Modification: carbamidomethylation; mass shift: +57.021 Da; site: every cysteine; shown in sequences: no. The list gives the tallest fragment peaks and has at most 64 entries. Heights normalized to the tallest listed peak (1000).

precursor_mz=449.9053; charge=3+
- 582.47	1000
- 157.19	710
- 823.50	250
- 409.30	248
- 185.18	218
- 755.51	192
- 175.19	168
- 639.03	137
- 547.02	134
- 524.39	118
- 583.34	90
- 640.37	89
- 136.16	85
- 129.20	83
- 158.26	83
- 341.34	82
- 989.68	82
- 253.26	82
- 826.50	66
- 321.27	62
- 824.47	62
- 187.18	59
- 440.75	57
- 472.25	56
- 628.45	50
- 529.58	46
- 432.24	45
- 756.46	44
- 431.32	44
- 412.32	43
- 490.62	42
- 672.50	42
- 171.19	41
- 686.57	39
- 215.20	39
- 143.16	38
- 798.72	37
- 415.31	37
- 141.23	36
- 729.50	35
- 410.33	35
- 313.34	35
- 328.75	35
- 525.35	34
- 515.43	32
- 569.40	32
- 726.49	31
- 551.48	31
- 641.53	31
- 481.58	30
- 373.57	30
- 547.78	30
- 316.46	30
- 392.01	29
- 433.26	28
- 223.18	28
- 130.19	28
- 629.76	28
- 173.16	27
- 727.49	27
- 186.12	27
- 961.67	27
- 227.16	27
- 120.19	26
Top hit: ALALRPSDDAYR, 99%
Mods: none; Mass error: -0.1 ppm; Bonds covered: 8 of 11; Taxon: Deinococcus radiodurans; Neutral mass: 1346.694 Da
Peak assignments: 136.16 [immonium Y]; 157.19 [a2 or y1-H2O]; 175.19 [y1]; 185.18 [b2]; 341.34 [a4]; 409.30 [y3]; 410.33 [y3 13C]; 412.32 [y7++]; 524.39 [y4]; 547.02 [y9++]; 582.47 [y10++]; 639.03 [y11++]; 726.49 [y6]; 823.50 [y7]

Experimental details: The sample under study is from Deinococcus radiodurans R1 = ATCC 13939 = DSM 20539. The sample: strain: R1 (ATCC 13939); material: whole-cell lysate; genotype: wild type; treatment: 8-oxoG-modified RNA bait; medium: TGY; time: harvested at OD600 0.8; extract: RNA affinity pull-down eluate. Proteins were proteolysed with trypsin. These are HCD spectra. The fragment scans are low resolution (about ±0.5 m/z).